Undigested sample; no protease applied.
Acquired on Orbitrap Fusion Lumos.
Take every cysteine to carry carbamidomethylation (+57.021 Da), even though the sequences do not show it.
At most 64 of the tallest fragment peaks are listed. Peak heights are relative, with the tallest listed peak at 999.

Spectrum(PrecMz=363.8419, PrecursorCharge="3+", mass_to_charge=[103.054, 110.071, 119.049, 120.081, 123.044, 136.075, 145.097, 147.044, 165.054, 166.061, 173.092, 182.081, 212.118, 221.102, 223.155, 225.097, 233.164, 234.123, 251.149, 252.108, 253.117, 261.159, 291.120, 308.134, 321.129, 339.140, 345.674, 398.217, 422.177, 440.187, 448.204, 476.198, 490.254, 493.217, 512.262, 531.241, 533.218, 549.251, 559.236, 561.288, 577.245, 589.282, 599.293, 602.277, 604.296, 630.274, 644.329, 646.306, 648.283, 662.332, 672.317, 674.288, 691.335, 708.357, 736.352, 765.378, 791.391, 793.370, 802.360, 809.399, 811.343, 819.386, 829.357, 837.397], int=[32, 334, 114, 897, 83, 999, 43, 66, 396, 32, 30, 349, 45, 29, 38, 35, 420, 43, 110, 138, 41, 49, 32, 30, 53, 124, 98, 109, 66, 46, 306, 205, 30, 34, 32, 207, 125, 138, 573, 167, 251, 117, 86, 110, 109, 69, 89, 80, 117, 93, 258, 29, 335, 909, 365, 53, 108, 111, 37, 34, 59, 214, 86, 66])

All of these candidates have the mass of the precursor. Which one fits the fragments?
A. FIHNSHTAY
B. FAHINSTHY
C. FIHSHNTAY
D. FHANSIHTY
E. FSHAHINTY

It is A, FIHNSHTAY. Matches (b and y ions) = 9 for A, 1 for B, 7 for C, 1 for D and 1 for E.

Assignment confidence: 99%
Fragment ions: 110.071: immonium H, 120.081: immonium F, 136.075: immonium Y, 182.081: y1, 233.164: a2, 253.117: y2, 261.159: b2, 321.129: int HNS-H2O, 339.140: int HNS, 398.217: b3, 440.187: int NSHT, 476.198: int HNSH, 512.262: b4, 599.293: b5, 674.288: y6-H2O, 708.357: a6, 736.352: b6, 809.399: a7, 811.343: y7-H2O, 819.386: b7-H2O, 829.357: y7, 837.397: b7